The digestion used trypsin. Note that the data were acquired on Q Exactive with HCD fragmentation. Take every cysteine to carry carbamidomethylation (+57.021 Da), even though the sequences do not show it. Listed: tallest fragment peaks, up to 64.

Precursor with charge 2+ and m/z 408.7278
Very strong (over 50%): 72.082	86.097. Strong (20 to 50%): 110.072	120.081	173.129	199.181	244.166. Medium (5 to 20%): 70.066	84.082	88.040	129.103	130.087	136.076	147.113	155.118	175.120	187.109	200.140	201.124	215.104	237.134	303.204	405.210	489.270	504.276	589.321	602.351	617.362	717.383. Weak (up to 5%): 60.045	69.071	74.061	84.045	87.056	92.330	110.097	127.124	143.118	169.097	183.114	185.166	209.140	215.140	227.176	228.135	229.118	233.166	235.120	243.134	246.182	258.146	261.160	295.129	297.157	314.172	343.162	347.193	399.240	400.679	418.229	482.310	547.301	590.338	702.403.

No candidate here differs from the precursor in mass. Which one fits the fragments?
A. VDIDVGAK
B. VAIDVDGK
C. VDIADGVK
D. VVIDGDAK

C: VDIADGVK.

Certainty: 0.99
Peaks accounted for: 86.097 immonium L/I; 72.082 immonium V; 147.113 y1; 129.103 y1-H2O; 84.082 immonium K-NH3; 88.040 immonium D; 303.204 y3; 187.109 a2; 215.104 b2; 489.270 y5; 130.087 y1-NH3; 602.351 y6; 717.383 y7; 343.162 int. ADGV; 246.182 y2; 418.229 y4